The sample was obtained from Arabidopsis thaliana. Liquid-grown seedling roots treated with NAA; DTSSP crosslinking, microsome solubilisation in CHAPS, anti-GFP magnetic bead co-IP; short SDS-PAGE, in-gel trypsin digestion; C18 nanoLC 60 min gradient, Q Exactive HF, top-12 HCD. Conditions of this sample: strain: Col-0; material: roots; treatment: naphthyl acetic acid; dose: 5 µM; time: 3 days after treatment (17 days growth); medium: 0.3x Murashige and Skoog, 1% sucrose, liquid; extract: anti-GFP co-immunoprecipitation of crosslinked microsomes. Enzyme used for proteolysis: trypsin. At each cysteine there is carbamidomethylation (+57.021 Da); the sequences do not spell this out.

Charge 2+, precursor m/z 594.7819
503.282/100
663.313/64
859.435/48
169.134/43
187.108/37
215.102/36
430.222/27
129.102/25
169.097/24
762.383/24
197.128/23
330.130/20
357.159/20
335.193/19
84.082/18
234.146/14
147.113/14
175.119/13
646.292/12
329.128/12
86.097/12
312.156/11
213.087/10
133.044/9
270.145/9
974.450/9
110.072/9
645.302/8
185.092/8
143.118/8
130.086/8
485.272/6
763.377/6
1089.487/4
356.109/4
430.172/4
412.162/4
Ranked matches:
1. VDDPVCPATSK (confident, 99%)
Modifications: only the fixed ones
Elemental formula: C49H81N13O19S
Monoisotopic mass: 1187.5492 Da
Error: +0.0 ppm
Share of listed intensity explained: 91%
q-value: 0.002
Stretches of unproven order: P7-A8
Peak assignments:
| m/z | ion |
|---|---|
| 84.08 | immonium K-NH3 |
| 129.10 | y1-H2O |
| 130.09 | y1-NH3 |
| 133.04 | immonium C(cam) |
| 147.11 | y1 |
| 169.10 | int(PA) |
| 169.13 | int(PV-CO) |
| 185.09 | int(DP-CO) |
| 187.11 | a2 |
| 197.13 | int(PV) |
| 213.09 | int(DP) |
| 215.10 | b2 |
| 234.15 | y2 |
| 270.15 | int(PAT) |
| 312.16 | int(DPV) |
| 329.13 | int(CPA) |
| 330.13 | b3 |
| 335.19 | y3 |
| 357.16 | int(PVC) |
| 430.22 | y8 2+ |
| 485.27 | y5-H2O |
| 503.28 | y5 |
| 645.30 | y6-H2O |
| 646.29 | y6-NH3 |
| 663.31 | y6 |
| 762.38 | y7 |
| 859.44 | y8 |
| 1089.49 | y10 |